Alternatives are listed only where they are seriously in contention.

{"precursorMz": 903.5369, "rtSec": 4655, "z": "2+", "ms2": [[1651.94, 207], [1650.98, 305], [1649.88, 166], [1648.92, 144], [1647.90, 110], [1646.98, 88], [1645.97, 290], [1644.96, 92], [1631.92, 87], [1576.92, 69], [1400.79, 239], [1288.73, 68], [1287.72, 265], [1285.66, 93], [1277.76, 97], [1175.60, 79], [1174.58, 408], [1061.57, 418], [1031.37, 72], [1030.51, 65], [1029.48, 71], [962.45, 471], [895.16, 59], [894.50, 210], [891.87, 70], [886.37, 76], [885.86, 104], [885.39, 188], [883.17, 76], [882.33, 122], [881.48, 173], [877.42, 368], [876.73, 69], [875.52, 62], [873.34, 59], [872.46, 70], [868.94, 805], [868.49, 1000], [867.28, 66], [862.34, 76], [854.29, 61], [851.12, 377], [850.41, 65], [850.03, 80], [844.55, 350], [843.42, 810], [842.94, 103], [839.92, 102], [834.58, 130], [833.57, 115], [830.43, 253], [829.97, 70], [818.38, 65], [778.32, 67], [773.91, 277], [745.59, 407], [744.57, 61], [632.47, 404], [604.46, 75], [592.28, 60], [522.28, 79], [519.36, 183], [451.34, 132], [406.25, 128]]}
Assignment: [TMTpro]-TLLIVGSSQTEVVR - very strong, 99%
Modifications: a TMTpro tag on the N-terminus
Calculated monoisotopic mass: 1805.0583 Da
Error: +0.5 ppm
Matched intensity: 30%
Bonds covered: 7 of 13
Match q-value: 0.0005
Protein's organism: Streptomyces formicae
Measured neutral mass: 1805.059 Da
Residues the ladder does not order: G6-S7, S8-V13
What each peak is: [(406.25, "b1"), (519.36, "b2"), (522.28, "y10-H2O^2+"), (604.46, "a3"), (632.47, "b3"), (745.59, "b4"), (818.38, "y7"), (894.50, "p-H2O^2+"), (962.45, "y9"), (1061.57, "y10"), (1174.58, "y11"), (1175.60, "y11 M+1"), (1287.72, "y12"), (1288.73, "y12 M+1"), (1400.79, "y13"), (1631.92, "b13")]

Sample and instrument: Sampled organism(s): Streptomyces formicae. Proteins were subjected to digestion with trypsin. Which instrument and fragmentation? Orbitrap Eclipse and CID. Fragments were measured at unit resolution, so match them within 0.5 m/z.